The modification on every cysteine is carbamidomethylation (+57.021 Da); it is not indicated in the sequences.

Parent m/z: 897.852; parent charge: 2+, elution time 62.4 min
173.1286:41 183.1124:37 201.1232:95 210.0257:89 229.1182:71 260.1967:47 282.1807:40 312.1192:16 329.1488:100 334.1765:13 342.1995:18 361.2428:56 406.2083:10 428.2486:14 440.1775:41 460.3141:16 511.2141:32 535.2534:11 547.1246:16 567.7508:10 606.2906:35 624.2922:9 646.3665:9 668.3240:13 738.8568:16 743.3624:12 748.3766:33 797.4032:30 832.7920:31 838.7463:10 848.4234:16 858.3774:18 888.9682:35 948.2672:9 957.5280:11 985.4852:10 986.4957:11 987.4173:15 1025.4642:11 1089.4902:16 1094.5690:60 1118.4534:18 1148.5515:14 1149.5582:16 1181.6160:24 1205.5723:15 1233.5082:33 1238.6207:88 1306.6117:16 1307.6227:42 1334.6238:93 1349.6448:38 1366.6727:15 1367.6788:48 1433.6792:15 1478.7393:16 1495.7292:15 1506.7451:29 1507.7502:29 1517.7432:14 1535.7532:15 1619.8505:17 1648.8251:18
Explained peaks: 406.2083 [y3 +CVK] | 535.2534 [y4 +E] | 606.2906 [y5 +A] | 743.3624 [y6 +H] | 858.3774 [y7 +D] | 987.4173 [y8 +E] | 1118.4534 [y9 +M] | 1233.5082 [y10 +D] | 832.7920 [y13-NH3 2+]
Top candidate: LQCCDMEDHAECVK
Certainty: 90%
Chemical formula: C69H111N21O27S4
Intensity explained: 10%
Backbone bonds with an ion: 8 of 13
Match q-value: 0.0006
Observed mass: 1793.689 Da
Cleavage: one end was not made by the enzyme

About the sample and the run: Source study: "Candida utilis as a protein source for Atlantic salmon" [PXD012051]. The sample was prepared from Salmo salar. Recorded for this sample: material: blood plasma. The sample was digested using trypsin. Instrument of acquisition: Q Exactive.